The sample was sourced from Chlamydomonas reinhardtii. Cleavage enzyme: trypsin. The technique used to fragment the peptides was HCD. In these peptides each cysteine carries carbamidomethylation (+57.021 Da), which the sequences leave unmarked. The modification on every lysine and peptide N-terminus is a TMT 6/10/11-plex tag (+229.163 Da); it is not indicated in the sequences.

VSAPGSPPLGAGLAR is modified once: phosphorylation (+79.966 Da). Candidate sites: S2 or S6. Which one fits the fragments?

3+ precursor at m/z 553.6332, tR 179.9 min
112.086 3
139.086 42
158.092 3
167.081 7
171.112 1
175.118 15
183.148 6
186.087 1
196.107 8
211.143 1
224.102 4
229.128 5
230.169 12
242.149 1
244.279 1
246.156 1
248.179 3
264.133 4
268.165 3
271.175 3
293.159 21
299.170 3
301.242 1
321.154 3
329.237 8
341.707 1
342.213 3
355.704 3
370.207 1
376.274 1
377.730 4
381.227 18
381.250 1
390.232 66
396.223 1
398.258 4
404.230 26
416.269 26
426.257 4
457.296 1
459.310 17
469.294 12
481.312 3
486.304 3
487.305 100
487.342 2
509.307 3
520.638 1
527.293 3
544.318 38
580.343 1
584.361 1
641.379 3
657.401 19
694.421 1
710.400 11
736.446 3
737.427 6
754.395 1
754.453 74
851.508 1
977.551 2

The site of modification is S6; the peptide is VSAPGS[+79.9663]PPLGAGLAR. S6, not S2, is consistent with b4 at 584.361 and b5 at 641.379.

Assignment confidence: probable
Not ruled out: VSAPGS[+79.9663]PPLAGGLAR, outside chance
Peak assignments, taking the likeliest candidate:
- b3, 487.305
- y8, 754.453
- y6, 544.318
- b2, 416.269
- y7, 657.401
- a3, 459.310
- y1, 175.118
- tag ion, 230.169
- b3-18, 469.294
- b6-98, 710.400
- b1, 329.237
- internal PL-28, 183.148
- y8-17, 737.427
- y2-17, 229.128
- b2-18, 398.258
- y8(2+), 377.730
- y9(2+), 426.257
- internal PLG, 268.165
- y6-17, 527.293
- y3-17, 342.213
- imm(R-17), 112.086
- b5, 641.379
- y1-17, 158.092
- internal PLGAGL, 509.307
- internal LGAG, 299.170
- y11-98, 977.551
- internal PL, 211.143
- y2, 246.156
- a1, 301.242
- y9, 851.508
- internal LG, 171.112
- internal PLGAG, 396.223
- b4, 584.361
- internal LGA, 242.149
- internal GAG, 186.087